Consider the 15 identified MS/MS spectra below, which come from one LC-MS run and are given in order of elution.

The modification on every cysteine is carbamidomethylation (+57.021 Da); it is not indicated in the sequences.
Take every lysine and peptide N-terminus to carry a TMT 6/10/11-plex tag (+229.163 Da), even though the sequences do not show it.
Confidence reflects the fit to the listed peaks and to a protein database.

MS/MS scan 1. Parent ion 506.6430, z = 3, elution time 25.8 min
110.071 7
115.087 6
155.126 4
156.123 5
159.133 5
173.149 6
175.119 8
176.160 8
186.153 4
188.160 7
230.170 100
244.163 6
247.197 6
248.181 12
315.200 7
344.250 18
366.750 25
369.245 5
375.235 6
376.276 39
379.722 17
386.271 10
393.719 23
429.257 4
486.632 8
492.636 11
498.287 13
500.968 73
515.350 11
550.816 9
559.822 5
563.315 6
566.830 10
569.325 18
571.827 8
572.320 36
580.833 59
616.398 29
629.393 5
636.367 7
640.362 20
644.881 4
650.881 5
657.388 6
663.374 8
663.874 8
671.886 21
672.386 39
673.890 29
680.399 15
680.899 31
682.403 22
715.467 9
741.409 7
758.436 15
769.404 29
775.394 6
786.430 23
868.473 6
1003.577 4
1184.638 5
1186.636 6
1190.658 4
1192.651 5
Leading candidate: REAAEVTRK
How sure: firm, 99%
Mods: only the fixed ones; Protein: Cytoplasmic dynein 1 heavy chain 1 (Dync1h1, Q9JHU4); Order not shown by the fragments: E2-A4, V6-R8
Explained peaks:
230.17 tag ion
500.97 precursor-NH3+++
376.28 y1+
616.40 y3-NH3+
769.40 b5-NH3+
366.75 y4++
786.43 b5+
393.72 b5++
640.36 b4-NH3+
569.33 b3-NH3+
758.44 a5+
498.29 b2-NH3+
515.35 y2-NH3+
566.83 y8++
386.27 b1+
715.47 y4-NH3+
571.83 b8++
563.32 b8-NH3++
657.39 b4+
868.47 b6-NH3+
629.39 a4+

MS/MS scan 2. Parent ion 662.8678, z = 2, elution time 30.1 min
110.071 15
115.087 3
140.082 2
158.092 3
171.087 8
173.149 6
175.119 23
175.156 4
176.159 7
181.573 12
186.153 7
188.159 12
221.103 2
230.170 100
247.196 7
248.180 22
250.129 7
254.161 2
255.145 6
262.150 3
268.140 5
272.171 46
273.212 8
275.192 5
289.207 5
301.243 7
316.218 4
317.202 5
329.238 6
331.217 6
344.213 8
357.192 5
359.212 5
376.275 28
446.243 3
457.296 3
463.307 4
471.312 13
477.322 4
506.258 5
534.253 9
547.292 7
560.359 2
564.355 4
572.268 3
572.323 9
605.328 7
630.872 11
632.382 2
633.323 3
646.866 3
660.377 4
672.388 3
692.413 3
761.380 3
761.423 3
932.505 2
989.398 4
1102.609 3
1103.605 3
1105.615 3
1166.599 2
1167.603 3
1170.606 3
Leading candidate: SGCVQTSK
How sure: good, 90%
Mods: only the fixed ones; Protein: Inactive rhomboid protein 1 (Rhbdf1, Q6PIX5); Order not shown by the fragments: G2-C3
Explained peaks:
230.17 tag ion
376.28 y1+
534.25 b3+
605.33 a4+
506.26 a3+
289.21 a1+
317.20 b1+
463.31 y2+
564.36 y3+
761.38 b5+
633.32 b4+
692.41 y4+

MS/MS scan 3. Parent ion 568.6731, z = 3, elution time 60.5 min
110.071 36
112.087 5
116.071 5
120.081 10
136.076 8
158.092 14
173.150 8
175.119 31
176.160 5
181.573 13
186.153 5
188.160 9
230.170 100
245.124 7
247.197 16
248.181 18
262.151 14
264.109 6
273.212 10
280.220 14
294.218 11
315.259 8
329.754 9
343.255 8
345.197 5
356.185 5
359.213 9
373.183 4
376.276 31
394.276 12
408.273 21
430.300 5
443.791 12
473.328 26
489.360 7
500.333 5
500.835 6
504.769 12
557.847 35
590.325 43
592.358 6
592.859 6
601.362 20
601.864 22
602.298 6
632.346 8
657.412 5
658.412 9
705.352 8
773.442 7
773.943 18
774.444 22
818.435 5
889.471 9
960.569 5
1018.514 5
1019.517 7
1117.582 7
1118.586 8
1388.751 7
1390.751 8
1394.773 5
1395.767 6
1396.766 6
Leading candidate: KVEALDSLQSR
How sure: firm, 99%
Mods: only the fixed ones; Protein: Mitofusin-2 (Mfn2, Q80U63); Order not shown by the fragments: L8-Q9
Explained peaks:
230.17 tag ion
590.33 y5+
557.85 b6++
175.12 y1+
601.86 b7++ M+1
408.27 b3++
601.36 b7++
262.15 y2+
158.09 y1-NH3+
443.79 b4++
294.22 b1++
889.47 y8+
705.35 y6+
1118.59 y10+ M+1
1117.58 y10+
245.12 y2-NH3+
592.86 b7-H2O++ M+1
592.36 b7-H2O++
500.84 b5++ M+1
818.44 y7+
500.33 b5++
112.09 R-NH3 immonium
1018.51 y9+
373.18 y3-NH3+

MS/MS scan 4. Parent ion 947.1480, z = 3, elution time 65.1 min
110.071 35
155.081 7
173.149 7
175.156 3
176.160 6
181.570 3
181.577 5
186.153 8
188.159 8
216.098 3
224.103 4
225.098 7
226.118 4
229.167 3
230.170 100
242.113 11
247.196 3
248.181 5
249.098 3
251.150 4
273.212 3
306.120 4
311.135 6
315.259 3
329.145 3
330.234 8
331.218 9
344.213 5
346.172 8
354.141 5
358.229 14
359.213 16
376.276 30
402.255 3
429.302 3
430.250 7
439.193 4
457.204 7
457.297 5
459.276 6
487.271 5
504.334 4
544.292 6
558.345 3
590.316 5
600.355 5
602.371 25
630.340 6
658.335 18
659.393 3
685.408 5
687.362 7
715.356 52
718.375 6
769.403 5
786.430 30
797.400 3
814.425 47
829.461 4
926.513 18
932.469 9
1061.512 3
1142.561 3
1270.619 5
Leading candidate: EAGGNGVPGSSQLHSELPGSM(+15.99)PEK
How sure: good, 90%
Mods: oxidation on M21; Protein: Reticulon-3 (Rtn3, Q9ES97); Order not shown by the fragments: P8-S11, L13-M21, P22-E23
Explained peaks:
230.17 tag ion
715.36 b6+
814.43 b7+
110.07 H immonium
786.43 a7+
376.28 y1+
602.37 y3+
926.51 y7-CH4SO+
658.34 b5+
359.21 b1+
242.11 PGS internal
331.22 a1+
225.10 HS internal
687.36 a6+
457.20 PGSSQ internal
155.08 PG internal
430.25 b2+
459.28 a3+
630.34 a5+
544.29 b4+
487.27 b3+
685.41 y4-CH4SO+
354.14 HSE internal
1270.62 b12+
829.46 y6-CH4SO+
251.15 LH internal
224.10 PGS-H2O internal
216.10 SQ internal
402.26 a2+
797.40 b7-NH3+
1142.56 b11+
329.15 PGSS internal

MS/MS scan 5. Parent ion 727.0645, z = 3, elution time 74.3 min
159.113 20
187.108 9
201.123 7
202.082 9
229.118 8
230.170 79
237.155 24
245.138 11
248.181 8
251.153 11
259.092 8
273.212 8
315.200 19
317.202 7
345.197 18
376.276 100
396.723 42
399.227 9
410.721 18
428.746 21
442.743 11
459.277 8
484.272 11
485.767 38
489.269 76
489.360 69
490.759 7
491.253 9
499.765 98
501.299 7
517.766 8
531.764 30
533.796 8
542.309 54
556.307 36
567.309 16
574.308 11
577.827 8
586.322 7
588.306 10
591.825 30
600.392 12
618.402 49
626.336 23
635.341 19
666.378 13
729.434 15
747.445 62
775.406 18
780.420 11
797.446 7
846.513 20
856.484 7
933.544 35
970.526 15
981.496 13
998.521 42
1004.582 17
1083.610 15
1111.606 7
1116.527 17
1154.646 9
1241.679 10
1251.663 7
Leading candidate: DRM(+15.99)VNSNLASVEELK
How sure: firm, 99%
Mods: oxidation on M3; Protein: Pyruvate dehydrogenase E1 component subunit alpha, somatic form, mitochondrial (Pdha1, P35486); Order not shown by the fragments: M3-N7
Explained peaks:
376.28 y1+
230.17 tag ion
489.36 y2+
747.45 y4+
618.40 y3+
998.52 b7-CH4SO+
933.54 y6+
531.76 b7++
846.51 y5+
345.20 b1+
1004.58 y7+
729.43 y4-H2O+
600.39 y3-H2O+
251.15 b2++
484.27 b2-NH3+
588.31 b8++
1111.61 b8-CH4SO+
317.20 a1+
501.30 b2+
797.45 b5-CH4SO+

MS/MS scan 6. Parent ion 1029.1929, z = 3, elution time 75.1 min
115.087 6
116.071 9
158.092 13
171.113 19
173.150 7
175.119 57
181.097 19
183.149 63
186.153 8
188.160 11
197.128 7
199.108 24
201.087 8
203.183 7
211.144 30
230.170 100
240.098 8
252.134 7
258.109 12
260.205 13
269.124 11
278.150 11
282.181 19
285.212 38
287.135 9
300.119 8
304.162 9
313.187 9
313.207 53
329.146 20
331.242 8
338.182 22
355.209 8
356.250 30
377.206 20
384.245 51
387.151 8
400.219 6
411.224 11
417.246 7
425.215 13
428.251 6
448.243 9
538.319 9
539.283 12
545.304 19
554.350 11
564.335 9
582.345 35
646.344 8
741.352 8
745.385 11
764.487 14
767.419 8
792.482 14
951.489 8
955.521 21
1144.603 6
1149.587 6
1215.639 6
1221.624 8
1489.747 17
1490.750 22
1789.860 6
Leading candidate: M(+15.99)APTPIPTRSPSDSSTASTPIAEQIER
How sure: good, 90%
Mods: oxidation on M1; Protein: Drebrin (Dbn1, Q9QXS6); Order not shown by the fragments: P3-T4, P5-D13, S14-T19, P20-I21, A22-Q24
Explained peaks:
230.17 tag ion
175.12 y1+
384.25 b2-CH4SO+
582.35 b4-CH4SO+
1490.75 y14+ M+1
955.52 y8+
377.21 b1+
1489.75 y14+
792.48 b6-CH4SO+
158.09 y1-NH3+
745.39 y6+
448.24 b2+
287.14 y2-NH3+
304.16 y2+
646.34 b4+
417.25 y3+
400.22 y3-NH3+

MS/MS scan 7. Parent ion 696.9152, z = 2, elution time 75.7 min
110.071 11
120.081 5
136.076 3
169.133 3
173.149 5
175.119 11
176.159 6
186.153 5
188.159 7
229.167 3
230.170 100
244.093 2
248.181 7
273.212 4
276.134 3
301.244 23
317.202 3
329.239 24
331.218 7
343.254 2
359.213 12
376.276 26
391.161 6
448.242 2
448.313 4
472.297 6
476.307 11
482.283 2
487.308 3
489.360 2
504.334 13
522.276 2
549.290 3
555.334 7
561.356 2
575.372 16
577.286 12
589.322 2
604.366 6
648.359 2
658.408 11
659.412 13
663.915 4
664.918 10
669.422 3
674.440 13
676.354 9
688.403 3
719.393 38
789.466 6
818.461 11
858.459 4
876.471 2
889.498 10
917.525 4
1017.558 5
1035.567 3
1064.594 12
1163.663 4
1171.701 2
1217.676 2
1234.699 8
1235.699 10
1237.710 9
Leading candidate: VFQDVAQK
How sure: firm, 99%
Mods: only the fixed ones; Order not shown by the fragments: none
Explained peaks:
230.17 tag ion
719.39 b4+
376.28 y1+
329.24 b1+
301.24 a1+
575.37 y3+
674.44 y4+
504.33 y2+
1064.59 y7+
818.46 b5+
476.31 b2+
889.50 b6+
604.37 b3+
391.16 FQD internal
789.47 y5+
120.08 F immonium
1017.56 b7+
917.53 y6+
448.31 a2+
487.31 y2-NH3+
276.13 FQ internal
688.40 precursor-NH3++
244.09 QD internal

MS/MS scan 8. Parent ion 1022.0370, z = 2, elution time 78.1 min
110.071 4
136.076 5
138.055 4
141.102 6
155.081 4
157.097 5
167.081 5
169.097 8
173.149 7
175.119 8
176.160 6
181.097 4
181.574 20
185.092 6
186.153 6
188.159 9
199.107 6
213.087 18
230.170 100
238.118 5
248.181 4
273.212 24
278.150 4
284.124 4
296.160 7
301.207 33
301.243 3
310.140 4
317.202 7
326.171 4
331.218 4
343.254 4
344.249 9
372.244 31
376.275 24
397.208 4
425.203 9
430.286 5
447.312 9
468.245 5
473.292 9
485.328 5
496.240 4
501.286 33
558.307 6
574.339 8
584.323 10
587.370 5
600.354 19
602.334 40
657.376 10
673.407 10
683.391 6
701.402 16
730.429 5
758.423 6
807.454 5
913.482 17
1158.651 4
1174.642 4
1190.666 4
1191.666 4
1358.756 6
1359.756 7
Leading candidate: AALDGTPGM(+15.99)IGYGM(+15.99)AK
How sure: firm, 99%
Mods: oxidation on M9 and oxidation on M14; Protein: Dihydropteridine reductase (Qdpr, Q8BVI4); Order not shown by the fragments: P7-M14
Explained peaks:
230.17 tag ion
301.21 b1+
372.24 b2+
273.21 a1+
376.28 y1+
600.35 b4+
657.38 b5+
344.25 a2+
447.31 y2+
758.42 b6+
136.08 Y immonium
430.29 y2-NH3+
587.37 y4-CH4SO+
730.43 a6+
485.33 b3+
807.45 y6-CH4SO+
Probably mixed in: AAETVPDLPSPPTEAPAPASNTSTRK (3+, m/z 1021.88): b3+ 501.29, b4+ 602.33, b5+ 701.40, b7+ 913.48, y9+ 1190.67, y11+ 1358.76

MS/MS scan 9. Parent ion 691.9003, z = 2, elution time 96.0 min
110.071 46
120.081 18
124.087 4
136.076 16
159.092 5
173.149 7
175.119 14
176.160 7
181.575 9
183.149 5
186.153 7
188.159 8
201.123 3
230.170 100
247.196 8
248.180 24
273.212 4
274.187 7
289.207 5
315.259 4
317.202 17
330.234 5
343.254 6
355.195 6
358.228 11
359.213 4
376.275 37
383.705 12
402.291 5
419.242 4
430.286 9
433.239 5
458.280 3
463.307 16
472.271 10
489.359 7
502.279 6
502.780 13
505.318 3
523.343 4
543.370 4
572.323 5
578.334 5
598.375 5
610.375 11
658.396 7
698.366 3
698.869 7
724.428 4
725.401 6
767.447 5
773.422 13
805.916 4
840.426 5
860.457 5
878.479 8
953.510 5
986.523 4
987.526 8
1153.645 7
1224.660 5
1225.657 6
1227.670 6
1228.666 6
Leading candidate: SILDDSFK
How sure: firm, 99%
Mods: only the fixed ones; Protein: Hephaestin (Heph, Q9Z0Z4); Order not shown by the fragments: none
Explained peaks:
230.17 tag ion
376.28 y1+
120.08 F immonium
317.20 b1+
773.42 b5+
610.38 y3+
430.29 b2+
658.40 b4+
725.40 y4+
402.29 a2+
289.21 a1+
840.43 y5+
953.51 y6+
860.46 b6+
543.37 b3+
523.34 y2+

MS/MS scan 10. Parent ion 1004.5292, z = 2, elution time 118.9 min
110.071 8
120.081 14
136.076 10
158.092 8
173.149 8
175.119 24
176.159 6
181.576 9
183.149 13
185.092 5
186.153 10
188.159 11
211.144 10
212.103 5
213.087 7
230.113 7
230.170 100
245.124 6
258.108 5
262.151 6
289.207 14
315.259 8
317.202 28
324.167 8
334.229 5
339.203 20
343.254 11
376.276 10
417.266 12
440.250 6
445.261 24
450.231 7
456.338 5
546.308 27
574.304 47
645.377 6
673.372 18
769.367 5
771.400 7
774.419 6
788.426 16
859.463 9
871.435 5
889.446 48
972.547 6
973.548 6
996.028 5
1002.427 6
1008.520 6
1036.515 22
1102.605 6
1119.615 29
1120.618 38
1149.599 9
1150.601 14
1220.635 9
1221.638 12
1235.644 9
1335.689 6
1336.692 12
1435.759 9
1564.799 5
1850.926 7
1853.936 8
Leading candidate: SQEVTDFLAPLQTSSR
How sure: firm, 99%
Mods: only the fixed ones; Protein: Protein piccolo (Pclo, Q9QYX7); Order not shown by the fragments: P10-Q12, T13-S14
Explained peaks:
230.17 tag ion
889.45 b6+
574.30 b3+
1120.62 y10+ M+1
1119.62 y10+
317.20 b1+
546.31 a3+
175.12 y1+
445.26 b2+
1036.52 b7+
339.20 PLQ internal
673.37 b4+
788.43 y7+
120.08 F immonium
289.21 a1+
183.15 PL-CO internal
417.27 a2+
1221.64 b9+ M+1
211.14 PL internal
859.46 y8+
1220.64 b9+
1149.60 b8+
158.09 y1-NH3+
230.11 QT internal
450.23 y4+
771.40 y7-NH3+
1335.69 y12+
645.38 a4+
973.55 y9+ M+1
440.25 PLQT internal
774.42 b5+
245.12 y2-NH3+
262.15 y2+
1008.52 a7+
972.55 y9+
212.10 QT-H2O internal
871.44 b6-H2O+
258.11 QE internal

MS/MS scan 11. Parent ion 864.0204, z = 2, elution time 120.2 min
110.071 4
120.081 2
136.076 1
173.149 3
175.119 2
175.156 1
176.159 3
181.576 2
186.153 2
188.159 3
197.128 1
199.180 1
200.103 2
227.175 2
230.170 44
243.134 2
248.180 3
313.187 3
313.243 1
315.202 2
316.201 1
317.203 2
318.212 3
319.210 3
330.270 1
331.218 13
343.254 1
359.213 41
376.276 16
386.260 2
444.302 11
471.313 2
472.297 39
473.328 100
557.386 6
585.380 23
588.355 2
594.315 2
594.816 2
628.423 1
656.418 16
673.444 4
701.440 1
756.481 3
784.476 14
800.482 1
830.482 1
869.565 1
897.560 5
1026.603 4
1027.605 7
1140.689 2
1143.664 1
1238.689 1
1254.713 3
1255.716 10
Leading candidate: ELIAQLELDPK
How sure: firm, 99%
Mods: only the fixed ones; Protein: Ephexin-1 (Ngef, Q8CHT1); Order not shown by the fragments: none
Explained peaks:
473.33 y2+
230.17 tag ion
359.21 b1+
472.30 b2+
585.38 b3+
376.28 y1+
656.42 b4+
784.48 b5+
331.22 a1+
444.30 a2+
557.39 a3+
897.56 b6+
1026.60 b7+
1254.71 b9+
756.48 a5+
313.19 IAQ internal
588.36 y3+
200.10 AQ internal
243.13 LE internal
227.18 LI internal
199.18 LI-CO internal
701.44 y4+
869.57 a6+
628.42 a4+
830.48 y5+

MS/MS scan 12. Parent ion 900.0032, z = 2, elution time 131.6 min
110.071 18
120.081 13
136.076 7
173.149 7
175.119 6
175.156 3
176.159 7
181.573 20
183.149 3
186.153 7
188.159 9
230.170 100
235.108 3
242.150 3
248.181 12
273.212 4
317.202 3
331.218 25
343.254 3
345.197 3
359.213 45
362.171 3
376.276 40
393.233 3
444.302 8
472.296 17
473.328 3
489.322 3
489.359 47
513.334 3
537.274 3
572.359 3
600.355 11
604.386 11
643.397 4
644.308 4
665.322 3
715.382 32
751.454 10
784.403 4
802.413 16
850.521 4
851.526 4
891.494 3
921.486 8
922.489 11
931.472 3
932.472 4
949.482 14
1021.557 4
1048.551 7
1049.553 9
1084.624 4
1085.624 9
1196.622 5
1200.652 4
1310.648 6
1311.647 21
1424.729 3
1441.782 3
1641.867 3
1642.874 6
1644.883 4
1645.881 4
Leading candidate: ELQDSFVFDIK
How sure: firm, 99%
Mods: only the fixed ones; Protein: GRB2-associated-binding protein 2 (Gab2, Q9Z1S8); Order not shown by the fragments: none
Explained peaks:
230.17 tag ion
489.36 y2+
359.21 b1+
376.28 y1+
715.38 b4+
331.22 a1+
472.30 b2+
802.41 b5+
949.48 b6+
120.08 F immonium
604.39 y3+
600.36 b3+
751.45 y4+
1049.55 b7+ M+1
444.30 a2+
921.49 a6+
1048.55 b7+
1310.65 b9+
1084.62 y7+
851.53 y5+ M+1
850.52 y5+
784.40 b5-H2O+
235.11 SF internal
891.49 precursor-NH3++
242.15 LQ internal
362.17 VFD internal
572.36 a3+
931.47 b6-H2O+

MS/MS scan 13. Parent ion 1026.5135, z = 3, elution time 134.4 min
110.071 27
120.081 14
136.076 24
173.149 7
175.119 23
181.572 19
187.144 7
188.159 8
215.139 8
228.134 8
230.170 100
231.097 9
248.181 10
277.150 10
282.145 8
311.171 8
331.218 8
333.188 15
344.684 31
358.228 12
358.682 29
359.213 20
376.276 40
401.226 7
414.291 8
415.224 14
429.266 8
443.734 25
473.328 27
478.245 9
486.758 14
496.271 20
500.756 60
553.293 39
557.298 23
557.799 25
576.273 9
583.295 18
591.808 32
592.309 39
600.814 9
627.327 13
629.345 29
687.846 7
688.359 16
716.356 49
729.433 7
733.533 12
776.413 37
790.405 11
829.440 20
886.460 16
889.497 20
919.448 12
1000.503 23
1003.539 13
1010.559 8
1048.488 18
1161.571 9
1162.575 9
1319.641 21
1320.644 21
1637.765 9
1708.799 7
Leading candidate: EHGYLGNLSAVASTEGTIEETLNEASR
How sure: firm, 99%
Mods: only the fixed ones; Protein: Reticulon-4 (Rtn4, Q99P72); Order not shown by the fragments: A10-E15, G16-T17, T21-L22, N23-E24, A25-S26
Explained peaks:
230.17 tag ion
500.76 b7++
716.36 b4+
553.29 b3+
592.31 b9-H2O++ M+1
591.81 b9-H2O++
358.68 b4++
110.07 H immonium
557.80 b8++ M+1
443.73 b6++
136.08 Y immonium
1000.50 b7+
557.30 b8++
175.12 y1+
1320.64 y12+ M+1
1319.64 y12+
829.44 b5+
359.21 b1+
496.27 b2+
1048.49 y9+
886.46 b6+
688.36 a4+
333.19 y3+
415.22 b5++
627.33 b10-H2O++
919.45 y8+
790.41 y7+
277.15 b3++
1162.58 y10+ M+1
231.10 TE internal
600.81 b9++
1161.57 y10+
576.27 y5+
228.13 NL internal
331.22 a1+
215.14 TI internal
187.14 TI-CO internal

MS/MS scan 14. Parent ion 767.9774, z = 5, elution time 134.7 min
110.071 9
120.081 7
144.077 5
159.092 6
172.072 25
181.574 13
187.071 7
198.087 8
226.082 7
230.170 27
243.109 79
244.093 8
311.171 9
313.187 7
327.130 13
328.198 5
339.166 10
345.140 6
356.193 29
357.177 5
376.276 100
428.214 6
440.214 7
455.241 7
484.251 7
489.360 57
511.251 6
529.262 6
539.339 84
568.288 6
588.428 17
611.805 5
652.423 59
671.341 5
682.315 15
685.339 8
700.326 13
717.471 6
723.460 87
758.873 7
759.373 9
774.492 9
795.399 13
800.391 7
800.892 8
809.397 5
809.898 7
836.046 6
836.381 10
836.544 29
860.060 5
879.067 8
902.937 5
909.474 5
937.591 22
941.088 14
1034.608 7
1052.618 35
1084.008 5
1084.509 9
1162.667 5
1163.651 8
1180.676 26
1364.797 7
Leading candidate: RQHEEPESFFTWFTDHSDAGADELGEVIK
How sure: good, 90%
Mods: only the fixed ones; Protein: Protein SET (Set, Q9EQU5); Order not shown by the fragments: R1-E5, P6-E7, W12-D15, H16-D18, A19-L24
Explained peaks:
376.28 y1+
489.36 y2+
230.17 tag ion
588.43 y3+
836.38 b18+++ M+1
110.07 H immonium
774.49 y5+
759.37 b10++ M+1
1084.51 b15++ M+1
685.34 b9++
800.89 b11-H2O++ M+1
244.09 DAG internal
809.90 b11++ M+1
455.24 b5++
120.08 F immonium
800.39 b11-H2O++
758.87 b10++
568.29 b7++
159.09 W immonium
836.05 b18+++
717.47 y4+
611.81 b8++
809.40 b11++
1084.01 b15++
909.47 b5+

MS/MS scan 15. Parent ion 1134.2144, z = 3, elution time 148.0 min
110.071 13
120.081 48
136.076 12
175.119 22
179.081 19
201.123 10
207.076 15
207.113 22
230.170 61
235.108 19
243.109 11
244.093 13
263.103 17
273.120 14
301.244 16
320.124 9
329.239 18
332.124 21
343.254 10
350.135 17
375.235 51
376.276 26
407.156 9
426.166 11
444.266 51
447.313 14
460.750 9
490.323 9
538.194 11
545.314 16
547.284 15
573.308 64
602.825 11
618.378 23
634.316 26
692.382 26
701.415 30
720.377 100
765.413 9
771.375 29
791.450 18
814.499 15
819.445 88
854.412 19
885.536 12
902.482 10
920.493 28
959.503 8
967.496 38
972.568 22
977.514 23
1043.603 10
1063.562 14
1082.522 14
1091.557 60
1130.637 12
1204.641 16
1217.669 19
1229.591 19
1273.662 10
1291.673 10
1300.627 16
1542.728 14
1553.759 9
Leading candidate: VDEFVTGNLSFDQINQAFDLM(+15.99)HSGDSIR
How sure: firm, 99%
Mods: oxidation on M21; Protein: Alcohol dehydrogenase class-3 (Adh5, P28474); Order not shown by the fragments: F11-D12, Q13-M21, G24-D25, S26-I27
Explained peaks:
720.38 b4+
819.45 b5+
573.31 b3+
230.17 tag ion
1091.56 b8+
444.27 b2+
375.24 y3+
120.08 F immonium
967.50 y9-CH4SO+
771.38 y7+
920.49 b6+
634.32 y6+
692.38 a4+
977.51 b7+
207.11 SF-CO internal
175.12 y1+
332.12 SFD-H2O internal
235.11 SF internal
854.41 y8-CH4SO+
1229.59 y11-CH4SO+
791.45 a5+
329.24 b1+
350.14 SFD internal
263.10 FD internal
1300.63 y12-CH4SO+
545.31 a3+
1204.64 b9+
301.24 a1+
547.28 y5+
1063.56 a8+
1082.52 y10-CH4SO+
1542.73 y14-CH4SO+
273.12 TGN internal
110.07 H immonium
244.09 DQ internal
243.11 NQ internal
1291.67 b10+
201.12 VT internal
902.48 b6-H2O+
1273.66 b10-H2O+
1553.76 b12+
959.50 b7-H2O+

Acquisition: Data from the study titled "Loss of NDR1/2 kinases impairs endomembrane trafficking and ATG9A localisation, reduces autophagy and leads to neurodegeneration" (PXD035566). Derived from Mus musculus. The study asks how loss of the kinases NDR1 and NDR2 in neurons affects brain proteostasis, endocytosis and autophagy. Hippocampi from five neuron-specific Ndr1/2 double knockout mice and five control littermates at postnatal day 20 were TMT 10-plex labelled and analysed for total proteome and phosphoproteome. Only two runs are deposited: one high-pH fraction of the total proteome acquired with two fragmentation methods. Sample details: strain: C57BL/6J background; material: hippocampus; time: postnatal day 20; extract: total proteome (phospho-enrichment flow-through), high-pH reversed-phase fraction; tmt mix: 5 control and 5 Ndr1/2 double knockout hippocampi; fraction: high-pH fraction 4. The protein sample was treated with trypsin for digestion. Instrument: Orbitrap Eclipse, HCD.